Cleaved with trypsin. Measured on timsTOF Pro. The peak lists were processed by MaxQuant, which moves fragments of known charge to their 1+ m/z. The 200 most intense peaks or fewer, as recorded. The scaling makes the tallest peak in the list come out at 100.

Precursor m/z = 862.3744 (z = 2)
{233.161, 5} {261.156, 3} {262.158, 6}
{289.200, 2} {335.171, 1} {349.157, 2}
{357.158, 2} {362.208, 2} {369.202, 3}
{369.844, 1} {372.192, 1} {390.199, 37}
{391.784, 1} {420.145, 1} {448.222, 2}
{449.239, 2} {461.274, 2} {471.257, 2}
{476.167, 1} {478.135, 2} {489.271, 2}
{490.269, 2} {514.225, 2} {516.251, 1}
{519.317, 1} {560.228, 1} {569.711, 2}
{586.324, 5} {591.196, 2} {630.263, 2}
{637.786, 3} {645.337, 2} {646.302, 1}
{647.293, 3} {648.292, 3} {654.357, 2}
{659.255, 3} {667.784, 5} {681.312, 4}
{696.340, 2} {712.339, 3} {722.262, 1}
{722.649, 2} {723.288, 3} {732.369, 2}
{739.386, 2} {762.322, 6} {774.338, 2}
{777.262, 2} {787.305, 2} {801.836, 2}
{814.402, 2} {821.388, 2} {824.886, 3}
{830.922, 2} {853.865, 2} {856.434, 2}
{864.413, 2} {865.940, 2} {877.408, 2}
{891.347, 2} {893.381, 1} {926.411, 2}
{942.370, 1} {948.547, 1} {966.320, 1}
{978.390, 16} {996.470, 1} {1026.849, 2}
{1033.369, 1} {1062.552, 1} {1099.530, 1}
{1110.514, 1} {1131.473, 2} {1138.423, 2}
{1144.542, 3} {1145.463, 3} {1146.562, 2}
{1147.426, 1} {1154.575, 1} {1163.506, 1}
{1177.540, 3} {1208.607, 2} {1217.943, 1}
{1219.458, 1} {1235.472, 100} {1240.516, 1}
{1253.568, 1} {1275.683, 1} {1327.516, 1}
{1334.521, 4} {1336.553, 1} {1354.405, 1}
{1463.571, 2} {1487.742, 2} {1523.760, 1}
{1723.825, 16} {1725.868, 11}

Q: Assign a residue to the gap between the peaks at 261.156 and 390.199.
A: Subtraction gives 129.043, which matches the residue mass of glutamate (E) (129.043).

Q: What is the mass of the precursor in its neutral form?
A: The m/z less the proton mass (1.00728), all multiplied by 2, is 1722.734 Da.

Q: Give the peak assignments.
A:
1235.472 y10
390.199 b3
978.390 y8
762.322 y6
233.161 a2
667.784 y11^2+
586.324 b5
1334.521 y11
261.156 b2
723.288 y12-H2O^2+
369.202 y3
659.255 y11-NH3^2+
647.293 y5
853.865 precursor-NH3^2+
1463.571 y12
569.711 y9^2+
891.347 y7
471.257 b4-H2O
630.263 y5-NH3
489.271 b4
1138.423 y9
357.158 internal VPC(cam)
362.208 a3
461.274 a4
372.192 b3-H2O
1240.516 b10

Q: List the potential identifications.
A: FIEVPC(cam)SEDYDGHR (99%)